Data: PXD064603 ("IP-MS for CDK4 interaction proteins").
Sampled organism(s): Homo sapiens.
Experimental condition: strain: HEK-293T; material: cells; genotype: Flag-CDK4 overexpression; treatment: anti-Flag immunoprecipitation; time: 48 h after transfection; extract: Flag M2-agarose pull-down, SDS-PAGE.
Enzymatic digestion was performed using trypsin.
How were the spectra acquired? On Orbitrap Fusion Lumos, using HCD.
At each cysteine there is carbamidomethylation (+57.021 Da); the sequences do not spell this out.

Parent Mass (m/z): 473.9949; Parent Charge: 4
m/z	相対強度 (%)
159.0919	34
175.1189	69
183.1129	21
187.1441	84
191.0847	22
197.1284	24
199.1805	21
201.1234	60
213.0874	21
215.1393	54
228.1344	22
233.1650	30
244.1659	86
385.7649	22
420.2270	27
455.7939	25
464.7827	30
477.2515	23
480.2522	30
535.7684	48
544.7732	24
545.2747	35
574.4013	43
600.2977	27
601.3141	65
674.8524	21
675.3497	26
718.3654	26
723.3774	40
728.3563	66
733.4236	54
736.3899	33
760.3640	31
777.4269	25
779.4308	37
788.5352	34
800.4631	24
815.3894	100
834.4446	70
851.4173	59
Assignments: 760.3640 (y6), 480.2522 (y8 2+), 544.7732 (y9 2+), 601.3141 (y10 2+), 674.8524 (y11 2+), 723.3774 (y12 2+), 228.1344 (b2), 545.2747 (b5), 535.7684 (y9-H2O 2+), 675.3497 (y11 2+ isotope)
Leading candidate: LNGYPFLEAKEEFAHK (0.90)
PTMs: none
Chemical formula: C89H129N21O25
Mass error: +1.9 ppm
Share of listed intensity explained: 22%
Bonds covered: 7 of 15
Protein: H(+)/Cl(-) exchange transporter 5 (CLCN5, P51795)
Taxon: Homo sapiens
Precursor neutral mass: 1891.950 Da